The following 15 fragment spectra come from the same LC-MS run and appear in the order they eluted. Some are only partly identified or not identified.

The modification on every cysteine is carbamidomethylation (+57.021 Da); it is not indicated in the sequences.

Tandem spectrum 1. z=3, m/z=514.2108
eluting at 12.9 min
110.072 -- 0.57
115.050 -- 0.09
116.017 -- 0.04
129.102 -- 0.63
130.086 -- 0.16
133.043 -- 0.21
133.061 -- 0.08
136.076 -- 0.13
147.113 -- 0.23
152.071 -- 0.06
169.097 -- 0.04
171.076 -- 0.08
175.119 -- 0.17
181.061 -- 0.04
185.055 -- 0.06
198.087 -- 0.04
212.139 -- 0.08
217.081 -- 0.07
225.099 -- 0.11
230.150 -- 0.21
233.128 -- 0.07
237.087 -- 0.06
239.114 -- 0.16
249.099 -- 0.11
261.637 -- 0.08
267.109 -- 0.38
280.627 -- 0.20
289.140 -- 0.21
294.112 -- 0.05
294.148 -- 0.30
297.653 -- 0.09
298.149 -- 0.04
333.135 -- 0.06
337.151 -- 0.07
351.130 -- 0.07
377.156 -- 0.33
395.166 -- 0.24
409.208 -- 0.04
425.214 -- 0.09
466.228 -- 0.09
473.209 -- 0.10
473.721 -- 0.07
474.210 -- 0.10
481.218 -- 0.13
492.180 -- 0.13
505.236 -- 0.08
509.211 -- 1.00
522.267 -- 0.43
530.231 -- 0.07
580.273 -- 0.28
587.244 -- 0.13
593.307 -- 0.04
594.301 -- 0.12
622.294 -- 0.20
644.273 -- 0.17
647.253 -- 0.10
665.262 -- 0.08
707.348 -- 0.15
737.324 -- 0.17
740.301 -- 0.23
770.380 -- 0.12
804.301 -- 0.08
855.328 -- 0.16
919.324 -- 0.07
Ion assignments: {"y1": 147.113, "y3": 473.209, "y4": 530.231, "y5": 587.244, "y6": 644.273, "y7": 804.301, "y8": 919.324, "b2": 267.109, "b3": 395.166, "b3^2": 198.087, "b4": 509.211, "b5": 622.294, "b6": 737.324, "y1-18": 129.102, "y1-17": 130.086, "b2-18": 249.099, "b3-18": 377.156, "b4-17": 492.180, "a2": 239.114, "a4": 481.218, "a5": 594.301, "int. GG": 115.050, "imm(H)": 110.072, "imm(C(cam))": 133.043, "imm(Y)": 136.076}
ID: HEQNIDCGGGYM(+31.99)K 90%
Modifications: dioxidation on M12; Molecular formula: C61H93N19O24S2

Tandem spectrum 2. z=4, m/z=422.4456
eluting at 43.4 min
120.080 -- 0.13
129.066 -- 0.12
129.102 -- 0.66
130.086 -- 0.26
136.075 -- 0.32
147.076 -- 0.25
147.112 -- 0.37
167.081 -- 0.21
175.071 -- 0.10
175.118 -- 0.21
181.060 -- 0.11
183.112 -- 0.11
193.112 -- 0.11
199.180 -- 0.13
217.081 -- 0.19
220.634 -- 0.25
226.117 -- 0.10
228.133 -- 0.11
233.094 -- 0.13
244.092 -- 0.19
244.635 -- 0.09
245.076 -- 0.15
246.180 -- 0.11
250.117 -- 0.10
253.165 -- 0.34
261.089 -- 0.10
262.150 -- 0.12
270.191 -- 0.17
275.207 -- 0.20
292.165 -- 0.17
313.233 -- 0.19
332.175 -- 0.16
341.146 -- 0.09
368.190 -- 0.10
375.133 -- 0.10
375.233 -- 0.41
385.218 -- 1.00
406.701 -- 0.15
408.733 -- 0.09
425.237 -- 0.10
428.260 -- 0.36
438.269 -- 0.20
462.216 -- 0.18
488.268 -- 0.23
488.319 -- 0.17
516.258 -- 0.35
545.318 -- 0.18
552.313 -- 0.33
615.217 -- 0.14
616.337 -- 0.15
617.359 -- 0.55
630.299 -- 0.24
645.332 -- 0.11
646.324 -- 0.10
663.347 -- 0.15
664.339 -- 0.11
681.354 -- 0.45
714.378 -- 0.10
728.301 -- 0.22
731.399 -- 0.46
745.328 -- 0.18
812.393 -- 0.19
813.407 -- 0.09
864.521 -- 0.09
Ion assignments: {"y1": 147.112, "y2": 275.207, "y3": 438.269, "y4": 552.313, "y5": 681.354, "y6": 812.393, "y6^2": 406.701, "b2": 270.191, "b3": 385.218, "b3^2": 193.112, "b4": 516.258, "b5": 630.299, "b6": 745.328, "y1-18": 129.102, "y1-17": 130.086, "y5-18": 663.347, "y5-18^2": 332.175, "y7-18^2": 462.216, "b2-17": 253.165, "b3-17": 368.190, "b4-17^2": 250.117, "b6-17": 728.301, "int. DE-28": 217.081, "int. EM-28": 233.094, "int. EN": 244.092, "int. DE": 245.076, "int. EM": 261.089, "int. YK": 292.165, "int. MEN": 375.133, "imm(Y)": 136.075}
ID: LRDMNDEMENYKK selected as M+1 99%
Modifications: none; Molecular formula: C69H112N20O25S2

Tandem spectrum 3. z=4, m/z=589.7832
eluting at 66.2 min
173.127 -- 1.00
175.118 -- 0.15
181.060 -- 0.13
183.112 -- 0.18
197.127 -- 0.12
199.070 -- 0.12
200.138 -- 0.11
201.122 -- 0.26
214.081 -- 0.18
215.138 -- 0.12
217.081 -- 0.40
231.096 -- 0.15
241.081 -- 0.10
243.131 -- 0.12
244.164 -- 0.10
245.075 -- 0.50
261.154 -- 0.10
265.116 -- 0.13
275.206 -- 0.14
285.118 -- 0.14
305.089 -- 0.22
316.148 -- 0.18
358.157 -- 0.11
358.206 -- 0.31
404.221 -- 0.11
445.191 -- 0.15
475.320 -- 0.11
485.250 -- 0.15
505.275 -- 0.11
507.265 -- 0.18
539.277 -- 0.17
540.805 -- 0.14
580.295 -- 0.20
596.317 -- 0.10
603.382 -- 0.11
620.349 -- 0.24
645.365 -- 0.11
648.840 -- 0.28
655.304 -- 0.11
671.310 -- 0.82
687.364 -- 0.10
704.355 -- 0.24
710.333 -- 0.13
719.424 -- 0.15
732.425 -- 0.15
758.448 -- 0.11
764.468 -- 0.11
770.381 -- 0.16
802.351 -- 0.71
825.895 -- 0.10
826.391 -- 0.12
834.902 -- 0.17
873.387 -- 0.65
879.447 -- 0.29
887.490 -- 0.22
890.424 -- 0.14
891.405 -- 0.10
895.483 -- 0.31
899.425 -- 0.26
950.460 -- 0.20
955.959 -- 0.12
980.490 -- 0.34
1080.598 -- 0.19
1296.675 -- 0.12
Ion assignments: {"y2": 275.206, "y4": 475.320, "y5": 603.382, "y6": 732.425, "y7": 895.483, "y9": 1080.598, "y9^2": 540.805, "y11": 1296.675, "y11^2": 648.840, "y13^2": 770.381, "y14^2": 834.902, "y15^2": 899.425, "y16^2": 955.959, "b2": 201.122, "b3": 316.148, "b4": 445.191, "y6-17^2": 358.206, "y10-18^2": 596.317, "y12-17^2": 704.355, "y14-18^2": 825.895, "y14-17^2": 826.391, "y15-18^2": 890.424, "b2-18": 183.112, "a2": 173.127, "int. LDE": 358.157}
ID: SLDEIEEDQSEGKYEQSLKK selected as M+1 99%
Modifications: none; Molecular formula: C99H159N25O41

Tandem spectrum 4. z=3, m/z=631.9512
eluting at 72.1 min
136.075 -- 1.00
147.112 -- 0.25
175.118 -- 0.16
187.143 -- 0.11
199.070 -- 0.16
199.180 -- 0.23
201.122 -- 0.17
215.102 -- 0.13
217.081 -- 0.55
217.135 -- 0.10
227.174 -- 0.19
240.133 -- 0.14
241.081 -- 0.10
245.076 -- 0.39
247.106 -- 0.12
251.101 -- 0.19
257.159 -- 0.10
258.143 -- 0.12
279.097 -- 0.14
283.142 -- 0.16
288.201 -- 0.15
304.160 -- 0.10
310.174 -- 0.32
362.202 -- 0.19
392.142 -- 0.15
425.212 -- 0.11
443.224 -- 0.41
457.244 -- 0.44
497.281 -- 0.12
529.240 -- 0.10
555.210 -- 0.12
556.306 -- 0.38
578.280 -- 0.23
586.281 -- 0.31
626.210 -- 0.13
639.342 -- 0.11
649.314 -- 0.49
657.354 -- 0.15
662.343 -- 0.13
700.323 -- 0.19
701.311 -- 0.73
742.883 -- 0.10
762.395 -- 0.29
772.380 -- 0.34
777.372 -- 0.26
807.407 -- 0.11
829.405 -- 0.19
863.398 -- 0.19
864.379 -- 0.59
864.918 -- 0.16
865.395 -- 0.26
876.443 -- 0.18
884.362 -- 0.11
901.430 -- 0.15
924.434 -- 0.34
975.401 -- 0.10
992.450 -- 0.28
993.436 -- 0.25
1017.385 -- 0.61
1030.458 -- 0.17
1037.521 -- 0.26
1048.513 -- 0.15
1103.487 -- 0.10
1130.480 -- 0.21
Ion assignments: {"y1": 147.112, "y2": 310.174, "y3": 457.244, "y4": 586.281, "y5": 701.311, "y6": 864.379, "b2": 257.159, "b4": 443.224, "b5": 556.306, "b6": 657.354, "b7": 772.380, "b8": 901.430, "b9": 1030.458, "y7-18": 975.401, "b2-17": 240.133, "b4-18": 425.212, "b6-18": 639.342, "int. TD-18": 199.070, "int. TD": 217.081, "int. DE": 245.076, "int. YN(+0.98)-28": 251.101, "int. YN(+0.98)": 279.097, "int. N(+0.98)EF": 392.142, "int. YN(+0.98)EF": 555.210, "imm(Y)": 136.075}
ID: KQADITDEEYN(+0.98)EFYK 98%
Modifications: deamidation on N11; Molecular formula: C84H120N18O32

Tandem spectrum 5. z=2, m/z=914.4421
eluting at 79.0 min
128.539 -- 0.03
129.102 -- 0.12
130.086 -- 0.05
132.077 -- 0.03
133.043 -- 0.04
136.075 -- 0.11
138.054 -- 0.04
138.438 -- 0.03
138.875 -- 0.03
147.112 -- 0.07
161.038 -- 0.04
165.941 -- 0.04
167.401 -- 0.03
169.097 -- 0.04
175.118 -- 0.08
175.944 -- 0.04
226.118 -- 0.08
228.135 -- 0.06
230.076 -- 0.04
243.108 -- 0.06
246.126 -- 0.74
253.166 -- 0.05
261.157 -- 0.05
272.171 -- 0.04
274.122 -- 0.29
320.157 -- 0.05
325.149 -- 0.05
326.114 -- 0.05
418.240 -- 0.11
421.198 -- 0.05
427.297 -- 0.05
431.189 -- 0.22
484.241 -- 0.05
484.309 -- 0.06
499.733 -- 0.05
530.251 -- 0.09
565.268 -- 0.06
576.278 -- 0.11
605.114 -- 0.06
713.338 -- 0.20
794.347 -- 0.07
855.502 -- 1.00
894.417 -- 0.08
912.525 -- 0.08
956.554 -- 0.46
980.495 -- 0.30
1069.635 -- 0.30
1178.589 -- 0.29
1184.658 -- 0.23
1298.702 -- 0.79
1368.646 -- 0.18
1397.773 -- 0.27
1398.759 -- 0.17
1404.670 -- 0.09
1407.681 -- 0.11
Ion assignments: {"y1": 147.112, "y2": 261.157, "y4": 576.278, "y5": 713.338, "y8": 980.495, "y10": 1178.589, "b2": 274.122, "b3": 421.198, "y1-18": 129.102, "y1-17": 130.086, "a1": 133.043, "a2": 246.126}
ID: CIFGGNPTPAVHWENK selected as M+1 95%
Modifications: only the fixed ones; Molecular formula: C82H119N23O23S

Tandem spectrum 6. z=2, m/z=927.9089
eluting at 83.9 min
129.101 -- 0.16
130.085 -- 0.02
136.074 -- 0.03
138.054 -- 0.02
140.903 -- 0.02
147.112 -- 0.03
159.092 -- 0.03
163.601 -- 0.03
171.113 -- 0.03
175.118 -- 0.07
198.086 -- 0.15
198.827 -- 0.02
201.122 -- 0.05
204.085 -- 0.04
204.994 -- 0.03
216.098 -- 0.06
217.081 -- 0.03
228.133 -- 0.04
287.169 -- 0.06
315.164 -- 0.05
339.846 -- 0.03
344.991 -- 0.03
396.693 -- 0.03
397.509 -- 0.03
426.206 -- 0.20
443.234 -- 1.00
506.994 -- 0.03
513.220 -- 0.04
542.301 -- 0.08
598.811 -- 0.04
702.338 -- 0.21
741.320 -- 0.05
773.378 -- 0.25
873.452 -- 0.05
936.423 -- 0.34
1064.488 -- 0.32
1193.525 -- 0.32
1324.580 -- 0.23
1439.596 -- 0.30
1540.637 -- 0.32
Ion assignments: -
ID: unknown

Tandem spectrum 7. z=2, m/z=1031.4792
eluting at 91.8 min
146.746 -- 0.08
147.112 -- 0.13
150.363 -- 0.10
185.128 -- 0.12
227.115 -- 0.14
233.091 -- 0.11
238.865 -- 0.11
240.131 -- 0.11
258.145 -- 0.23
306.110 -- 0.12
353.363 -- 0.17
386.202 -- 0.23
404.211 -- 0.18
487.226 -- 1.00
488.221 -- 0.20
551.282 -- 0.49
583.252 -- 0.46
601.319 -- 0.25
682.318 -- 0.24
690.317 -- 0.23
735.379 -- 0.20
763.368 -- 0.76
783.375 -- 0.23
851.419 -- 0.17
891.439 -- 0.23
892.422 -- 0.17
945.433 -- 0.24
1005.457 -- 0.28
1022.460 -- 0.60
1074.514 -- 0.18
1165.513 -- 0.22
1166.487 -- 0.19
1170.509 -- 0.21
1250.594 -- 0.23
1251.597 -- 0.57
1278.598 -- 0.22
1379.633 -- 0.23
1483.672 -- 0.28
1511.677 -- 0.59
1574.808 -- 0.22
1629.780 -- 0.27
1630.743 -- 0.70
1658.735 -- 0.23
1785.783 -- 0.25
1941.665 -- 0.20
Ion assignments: {"y1": 147.112, "y3": 404.211, "y4": 551.282, "y5": 682.318, "y6": 783.375, "y9": 1170.509, "b4": 487.226, "b6": 763.368, "b7": 891.439, "b8": 1005.457, "b9": 1165.513, "b9^2": 583.252, "b10": 1278.598, "b11": 1379.633, "b11^2": 690.317, "b14": 1785.783, "y2-18": 258.145, "y3-18": 386.202, "b2-17": 227.115, "a6": 735.379, "a10": 1250.594, "prec-17^2": 1022.460, "a10 M+1": 1251.597}
ID: SRQDYIQNCITMFQEK selected as M+1 99%
Modifications: only the fixed ones; Molecular formula: C87H137N25O29S2

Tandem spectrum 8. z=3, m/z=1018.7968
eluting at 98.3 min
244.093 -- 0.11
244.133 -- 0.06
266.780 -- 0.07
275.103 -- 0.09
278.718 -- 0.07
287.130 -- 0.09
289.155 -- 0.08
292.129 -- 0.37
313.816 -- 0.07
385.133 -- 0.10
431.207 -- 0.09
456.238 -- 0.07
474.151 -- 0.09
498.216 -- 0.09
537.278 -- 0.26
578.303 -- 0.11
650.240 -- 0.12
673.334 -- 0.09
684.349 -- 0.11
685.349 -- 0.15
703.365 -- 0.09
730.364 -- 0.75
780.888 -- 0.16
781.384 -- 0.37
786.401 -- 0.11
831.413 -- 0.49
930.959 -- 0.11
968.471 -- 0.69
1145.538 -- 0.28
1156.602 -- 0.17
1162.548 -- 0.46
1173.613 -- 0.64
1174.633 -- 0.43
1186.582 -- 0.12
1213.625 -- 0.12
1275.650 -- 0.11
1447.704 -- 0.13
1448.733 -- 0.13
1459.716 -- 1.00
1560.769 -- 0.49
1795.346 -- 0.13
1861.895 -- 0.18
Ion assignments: {"y5": 537.278, "y6": 684.349, "y7": 831.413, "y8": 968.471, "y10": 1162.548, "y13": 1459.716, "y13^2": 730.364, "y14": 1560.769, "y14^2": 780.888, "y17^2": 930.959, "b2": 292.129, "b5": 650.240, "b2-17": 275.103, "int. QD": 244.093, "y6 M+1": 685.349, "y14^2 M+1": 781.384}
ID: YQDNEDSNNINSVTPSIGHHFFGTFGR selected as M+1 50%; else YQDNEDSN(+0.98)NINSVTPSIGHHFFGTFGR 15%; else YQDNEDSNNIN(+0.98)SVTPSIGHHFFGTFGR 15%; else YQDNEDSNN(+0.98)INSVTPSIGHHFFGTFGR 10%
Either deamidation, or the instrument picked a heavier isotope.

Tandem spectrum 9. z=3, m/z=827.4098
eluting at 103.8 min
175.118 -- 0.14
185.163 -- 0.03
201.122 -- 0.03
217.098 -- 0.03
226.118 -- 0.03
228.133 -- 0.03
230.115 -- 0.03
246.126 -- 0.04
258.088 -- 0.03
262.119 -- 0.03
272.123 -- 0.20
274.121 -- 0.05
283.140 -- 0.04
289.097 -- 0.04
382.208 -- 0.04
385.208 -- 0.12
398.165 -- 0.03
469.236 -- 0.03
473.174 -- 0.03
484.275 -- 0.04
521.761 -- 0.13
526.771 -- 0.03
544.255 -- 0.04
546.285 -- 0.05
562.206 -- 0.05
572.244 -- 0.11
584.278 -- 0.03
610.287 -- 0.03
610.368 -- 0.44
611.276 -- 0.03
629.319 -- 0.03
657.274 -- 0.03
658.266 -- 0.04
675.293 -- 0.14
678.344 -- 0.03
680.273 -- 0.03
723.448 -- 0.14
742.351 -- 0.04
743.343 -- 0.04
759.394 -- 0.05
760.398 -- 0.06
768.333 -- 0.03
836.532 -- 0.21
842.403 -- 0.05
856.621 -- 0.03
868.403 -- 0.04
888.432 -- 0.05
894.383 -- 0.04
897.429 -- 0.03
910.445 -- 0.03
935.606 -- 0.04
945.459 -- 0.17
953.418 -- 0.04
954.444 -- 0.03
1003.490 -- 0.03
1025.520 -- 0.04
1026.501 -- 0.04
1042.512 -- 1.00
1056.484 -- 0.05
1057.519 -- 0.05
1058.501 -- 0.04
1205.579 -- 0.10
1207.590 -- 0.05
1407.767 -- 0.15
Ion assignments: {"y1": 175.118, "y4": 546.285, "y6": 759.394, "y7": 888.432, "y8": 945.459, "y9": 1042.512, "y9^2": 521.761, "y10": 1205.579, "b3": 272.123, "b4": 385.208, "b5": 484.275, "int. VT": 201.122, "int. LN": 228.133, "int. TQ": 230.115, "int. PGEN": 398.165, "y6 M+1": 760.398}
ID: GDVLVTQNGLNYYPGENVEIER selected as M+1 60%; else GDVLVTQN(+0.98)GLNYYPGENVEIER 25%
Either deamidation, or the instrument picked a heavier isotope.

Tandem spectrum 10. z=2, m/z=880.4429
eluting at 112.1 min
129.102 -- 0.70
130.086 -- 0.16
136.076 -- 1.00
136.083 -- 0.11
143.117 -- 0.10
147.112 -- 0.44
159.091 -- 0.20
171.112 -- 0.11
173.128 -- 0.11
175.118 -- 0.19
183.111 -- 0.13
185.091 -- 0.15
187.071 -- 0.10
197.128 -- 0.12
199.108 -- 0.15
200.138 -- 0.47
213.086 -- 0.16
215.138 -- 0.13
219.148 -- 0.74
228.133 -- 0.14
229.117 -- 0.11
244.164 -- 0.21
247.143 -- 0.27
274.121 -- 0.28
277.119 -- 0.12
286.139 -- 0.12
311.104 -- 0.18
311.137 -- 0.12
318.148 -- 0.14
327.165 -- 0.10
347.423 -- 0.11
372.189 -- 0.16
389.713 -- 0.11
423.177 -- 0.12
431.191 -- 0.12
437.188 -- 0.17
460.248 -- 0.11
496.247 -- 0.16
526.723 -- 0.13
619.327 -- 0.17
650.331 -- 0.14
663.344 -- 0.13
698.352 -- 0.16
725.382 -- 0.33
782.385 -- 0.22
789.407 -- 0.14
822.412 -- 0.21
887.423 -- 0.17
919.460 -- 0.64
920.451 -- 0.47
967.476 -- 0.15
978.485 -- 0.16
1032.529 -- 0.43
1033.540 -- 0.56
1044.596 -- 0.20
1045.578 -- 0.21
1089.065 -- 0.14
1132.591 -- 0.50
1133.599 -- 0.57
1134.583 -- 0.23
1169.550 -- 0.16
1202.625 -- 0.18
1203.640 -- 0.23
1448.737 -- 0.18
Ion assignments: {"y1": 147.112, "y5": 619.327, "y6": 782.385, "y8": 1032.529, "y10": 1202.625, "b2": 247.143, "y1-18": 129.102, "y1-17": 130.086, "y12-64": 1448.737, "b6-64": 663.344, "b7-18": 822.412, "a2": 219.148, "int. M(+15.99)AV": 318.148, "imm(Y)": 136.076, "y8 M+1": 1033.540}
ID: FVYM(+15.99)AVLHYLETEK selected as M+1 99%
Modifications: oxidation on M4; Molecular formula: C83H123N17O23S

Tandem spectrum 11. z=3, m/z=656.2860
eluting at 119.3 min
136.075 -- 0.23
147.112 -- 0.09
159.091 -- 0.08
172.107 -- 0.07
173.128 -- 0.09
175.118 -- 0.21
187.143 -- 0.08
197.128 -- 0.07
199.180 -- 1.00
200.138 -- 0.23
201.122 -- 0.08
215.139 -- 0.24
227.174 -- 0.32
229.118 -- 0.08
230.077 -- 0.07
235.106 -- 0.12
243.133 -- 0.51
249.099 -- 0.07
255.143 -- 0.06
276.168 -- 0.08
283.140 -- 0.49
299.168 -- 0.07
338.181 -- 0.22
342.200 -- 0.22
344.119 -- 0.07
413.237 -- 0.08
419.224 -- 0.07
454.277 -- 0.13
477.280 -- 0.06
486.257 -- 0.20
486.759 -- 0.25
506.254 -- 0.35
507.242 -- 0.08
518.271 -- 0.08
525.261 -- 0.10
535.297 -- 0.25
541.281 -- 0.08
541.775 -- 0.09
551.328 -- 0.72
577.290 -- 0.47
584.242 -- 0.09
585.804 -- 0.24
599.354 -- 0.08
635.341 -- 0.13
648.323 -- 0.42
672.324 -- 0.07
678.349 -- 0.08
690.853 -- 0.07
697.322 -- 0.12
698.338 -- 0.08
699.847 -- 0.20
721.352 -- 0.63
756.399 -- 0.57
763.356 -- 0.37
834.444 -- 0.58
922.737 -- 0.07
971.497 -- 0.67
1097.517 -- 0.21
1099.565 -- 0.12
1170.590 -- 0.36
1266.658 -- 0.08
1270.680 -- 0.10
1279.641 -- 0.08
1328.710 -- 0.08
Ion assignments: {"y1": 147.112, "y4": 419.224, "y5": 506.254, "y6": 577.290, "y7": 648.323, "y8": 763.356, "b5": 584.242, "b6": 697.322, "y2-18": 200.138, "y2-17": 201.122, "imm(W)": 159.091}
ID: WDPGQIEDDFDAASNSAK selected as M+1 90%
Modifications: none; Molecular formula: C84H120N22O33

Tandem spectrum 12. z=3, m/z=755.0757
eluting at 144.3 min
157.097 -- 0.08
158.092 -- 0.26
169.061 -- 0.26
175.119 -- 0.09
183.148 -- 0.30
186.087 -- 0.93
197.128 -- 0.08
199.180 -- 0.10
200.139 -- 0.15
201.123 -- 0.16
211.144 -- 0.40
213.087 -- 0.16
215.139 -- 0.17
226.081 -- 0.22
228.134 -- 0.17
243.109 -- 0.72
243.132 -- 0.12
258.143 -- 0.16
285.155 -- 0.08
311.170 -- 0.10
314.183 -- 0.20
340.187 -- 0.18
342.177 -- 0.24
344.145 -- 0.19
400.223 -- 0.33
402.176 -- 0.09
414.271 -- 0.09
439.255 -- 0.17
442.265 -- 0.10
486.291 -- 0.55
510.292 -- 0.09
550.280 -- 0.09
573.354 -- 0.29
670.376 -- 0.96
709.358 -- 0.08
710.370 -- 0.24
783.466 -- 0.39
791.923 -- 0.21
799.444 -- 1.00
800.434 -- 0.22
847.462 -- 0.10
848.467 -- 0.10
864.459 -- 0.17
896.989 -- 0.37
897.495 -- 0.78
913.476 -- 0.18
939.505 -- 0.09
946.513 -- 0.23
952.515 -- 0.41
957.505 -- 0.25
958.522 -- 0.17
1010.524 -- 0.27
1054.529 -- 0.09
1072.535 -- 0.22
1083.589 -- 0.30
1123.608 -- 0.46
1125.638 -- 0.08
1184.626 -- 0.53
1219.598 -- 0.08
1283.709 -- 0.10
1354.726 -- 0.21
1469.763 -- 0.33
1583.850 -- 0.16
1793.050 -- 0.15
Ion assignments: {"y4": 486.291, "y6": 670.376, "y7": 783.466, "y8": 946.513, "y9": 1083.589, "y10": 1184.626, "y11": 1283.709, "y12": 1354.726, "y13": 1469.763, "y14^2": 791.923, "y15^2": 848.467, "y16^2": 896.989, "b2": 186.087, "b3": 243.109, "b4": 342.177, "y2-18": 258.143, "y17-17^2": 952.515, "b2-17": 169.061, "b3-17": 226.081, "a2": 158.092, "a4": 314.183, "int. GV": 157.097, "int. PL-28": 183.148, "int. VQ-28": 200.139, "int. VT": 201.123, "int. PL": 211.144, "int. LE-28": 215.139, "int. VQ": 228.134, "int. LE": 243.132, "int. GVQ": 285.155, "int. PLE": 340.187, "int. THY": 402.176, "int. PLID": 439.255, "int. PLIDA": 510.292, "y16^2 M+1": 897.495}
ID: NAGVQPLIDAVTHYLPSPLEK selected as M+1 98%
Modifications: none; Molecular formula: C103H164N26O31

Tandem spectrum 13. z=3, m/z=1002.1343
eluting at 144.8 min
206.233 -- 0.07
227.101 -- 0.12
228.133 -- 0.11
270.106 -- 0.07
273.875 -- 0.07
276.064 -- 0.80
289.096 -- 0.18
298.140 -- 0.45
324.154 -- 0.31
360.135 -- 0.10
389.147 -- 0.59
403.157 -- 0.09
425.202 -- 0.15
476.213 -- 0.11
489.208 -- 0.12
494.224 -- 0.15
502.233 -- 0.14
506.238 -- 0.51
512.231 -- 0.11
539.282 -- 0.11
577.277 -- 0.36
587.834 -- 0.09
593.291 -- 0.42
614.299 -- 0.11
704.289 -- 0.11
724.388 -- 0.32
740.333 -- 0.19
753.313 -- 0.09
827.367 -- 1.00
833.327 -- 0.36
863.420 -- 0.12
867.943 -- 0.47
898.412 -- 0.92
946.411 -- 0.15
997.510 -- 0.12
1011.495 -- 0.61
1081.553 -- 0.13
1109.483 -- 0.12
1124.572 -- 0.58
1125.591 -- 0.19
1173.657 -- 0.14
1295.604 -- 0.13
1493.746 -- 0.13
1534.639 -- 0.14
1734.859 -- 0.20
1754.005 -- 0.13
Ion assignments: {"y4": 506.238, "y5": 577.277, "y6": 740.333, "y7": 827.367, "y8": 898.412, "y9": 1011.495, "y10": 1124.572, "y16": 1734.859, "y16^2": 867.943, "b2": 276.064, "b3": 389.147, "b4": 502.233, "b6": 704.289, "b7": 833.327, "b8": 946.411, "b9": 1109.483, "y4-17": 489.208, "int. PE": 227.101, "int. CQ": 289.096, "int. PPE": 324.154, "int. ACQ": 360.135, "int. PPET": 425.202, "int. PPETS": 512.231}
ID: DCILSDEIYCPPETSVLLASYACQAK selected as M+1 99%
Modifications: only the fixed ones; Molecular formula: C129H203N31O45S3

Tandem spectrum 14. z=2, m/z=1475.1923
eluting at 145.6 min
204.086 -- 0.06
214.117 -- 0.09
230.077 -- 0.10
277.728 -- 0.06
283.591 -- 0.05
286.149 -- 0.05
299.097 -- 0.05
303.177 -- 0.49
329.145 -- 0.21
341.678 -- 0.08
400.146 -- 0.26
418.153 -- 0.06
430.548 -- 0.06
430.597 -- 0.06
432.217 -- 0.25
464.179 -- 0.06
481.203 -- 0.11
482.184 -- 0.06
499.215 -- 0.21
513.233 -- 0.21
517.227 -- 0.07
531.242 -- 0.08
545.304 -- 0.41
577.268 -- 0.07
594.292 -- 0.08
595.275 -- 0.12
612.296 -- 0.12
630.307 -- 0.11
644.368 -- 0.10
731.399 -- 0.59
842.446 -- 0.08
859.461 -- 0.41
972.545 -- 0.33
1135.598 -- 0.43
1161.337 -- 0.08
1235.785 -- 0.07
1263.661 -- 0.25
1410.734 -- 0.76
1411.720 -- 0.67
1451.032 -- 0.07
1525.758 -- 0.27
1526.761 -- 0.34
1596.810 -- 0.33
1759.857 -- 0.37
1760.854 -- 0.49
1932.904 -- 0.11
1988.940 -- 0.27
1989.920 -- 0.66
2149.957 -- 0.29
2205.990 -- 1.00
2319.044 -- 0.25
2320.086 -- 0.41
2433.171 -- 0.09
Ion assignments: {"y2": 303.177, "y3": 432.217, "y4": 545.304, "y5": 644.368, "y6": 731.399, "y7": 859.461, "y8": 972.545, "y9": 1135.598, "y10": 1263.661, "y11": 1410.734, "y12": 1525.758, "y13": 1596.810, "y14": 1759.857, "y17": 1988.940, "y19": 2205.990, "y20": 2319.044, "b2": 214.117, "b3": 329.145, "b5": 517.227, "b6": 630.307, "y2-17": 286.149, "y7-17": 842.446, "b5-18": 499.215, "b6-18": 612.296, "int. ND": 230.077, "int. NDST": 418.153, "y12 M+1": 1526.761, "y14 M+1": 1760.854}
ID: VNDSTIIGCGGDYADFQYLQSVIEQR selected as M+1 99%
Modifications: only the fixed ones; Molecular formula: C127H194N34O45S

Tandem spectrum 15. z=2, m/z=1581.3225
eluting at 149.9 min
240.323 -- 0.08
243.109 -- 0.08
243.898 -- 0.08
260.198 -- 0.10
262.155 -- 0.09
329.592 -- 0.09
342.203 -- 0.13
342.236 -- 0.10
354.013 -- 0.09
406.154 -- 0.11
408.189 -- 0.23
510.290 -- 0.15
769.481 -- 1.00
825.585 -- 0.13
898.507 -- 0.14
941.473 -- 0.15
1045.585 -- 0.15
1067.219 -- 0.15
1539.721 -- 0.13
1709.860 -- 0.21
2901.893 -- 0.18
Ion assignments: {"y2": 260.198, "y7": 769.481, "y8": 898.507, "y9": 1045.585, "y15": 1709.860, "b8": 941.473, "int. QN": 243.109, "int. ILD": 342.203, "int. PFY": 408.189, "int. PAILD": 510.290}
ID: ISPFYYGLGIQNVYDN(+0.98)GTIFEPAILDIK 45%; else ISPFYYGLGIQNVYDNGTIFEPAILDIK selected as M+1 10%
Either deamidation, or the instrument picked a heavier isotope.

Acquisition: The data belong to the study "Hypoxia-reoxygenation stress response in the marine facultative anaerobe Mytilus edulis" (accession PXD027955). Species: Mytilus edulis. Sample conditions: material: digestive gland mitochondria; extract: phosphoprotein enrichment; treatment: normoxic control. Digest: trypsin. Acquired on Q Exactive.